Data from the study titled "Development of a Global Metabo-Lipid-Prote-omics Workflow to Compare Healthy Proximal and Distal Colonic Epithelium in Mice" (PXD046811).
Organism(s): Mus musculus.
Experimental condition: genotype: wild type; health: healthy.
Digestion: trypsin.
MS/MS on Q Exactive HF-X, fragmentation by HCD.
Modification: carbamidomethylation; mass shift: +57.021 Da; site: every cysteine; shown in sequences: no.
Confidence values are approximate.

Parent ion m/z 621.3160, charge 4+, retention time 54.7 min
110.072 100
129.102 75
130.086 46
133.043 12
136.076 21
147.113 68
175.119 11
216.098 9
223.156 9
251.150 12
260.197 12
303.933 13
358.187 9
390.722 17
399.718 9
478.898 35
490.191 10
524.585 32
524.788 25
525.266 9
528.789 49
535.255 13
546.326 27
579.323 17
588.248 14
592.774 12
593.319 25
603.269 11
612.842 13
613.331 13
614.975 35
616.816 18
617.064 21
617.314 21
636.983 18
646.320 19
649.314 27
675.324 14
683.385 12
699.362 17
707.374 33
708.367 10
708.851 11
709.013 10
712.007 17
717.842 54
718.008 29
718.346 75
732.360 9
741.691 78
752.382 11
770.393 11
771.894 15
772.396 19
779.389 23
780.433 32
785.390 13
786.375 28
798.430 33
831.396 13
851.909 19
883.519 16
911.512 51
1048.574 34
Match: SNRPLMVIHHLDECPHSQALK (confidence 0.99)
Modifications: only the fixed ones
Molecular formula: C106H172N34O31S2
Precursor error: -0.8 ppm
Matched intensity: 78%
Cleavages seen: 16 of 20
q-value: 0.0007
Taxon: Mus musculus
Measured neutral mass: 2481.235 Da
Assignments: 147.113 -> y1, 260.197 -> y2, 546.326 -> y5, 683.385 -> y6, 780.433 -> y7, 390.722 -> y7 2+, 535.255 -> y9 2+, 592.774 -> y10 2+, 649.314 -> y11 2+, 717.842 -> y12 2+, 478.898 -> y12 3+, 786.375 -> y13 2+, 524.585 -> y13 3+, 358.187 -> b3, 699.362 -> b6, 798.430 -> b7, 399.718 -> b7 2+, 911.512 -> b8, 1048.574 -> b9, 524.788 -> b9 2+, 593.319 -> b10 2+, 707.374 -> b12 2+, 771.894 -> b13 2+, 851.909 -> b14 2+, 646.320 -> b16 3+, 675.324 -> b17 3+, 718.008 -> b18 3+, 741.691 -> b19 3+, 779.389 -> b20 3+, 129.102 -> y1-H2O, 130.086 -> y1-NH3, 883.519 -> a8, 616.816 -> precursor-H2O 4+, 617.064 -> precursor-NH3 4+, 216.098 -> internal SQ, 223.156 -> internal IH-CO, 251.150 -> internal IH, 110.072 -> Imm-H, 133.043 -> Imm-C(cam), 617.314 -> precursor-NH3 4+ iso1, 718.346 -> y12 2+ iso1, 772.396 -> b13 2+ iso1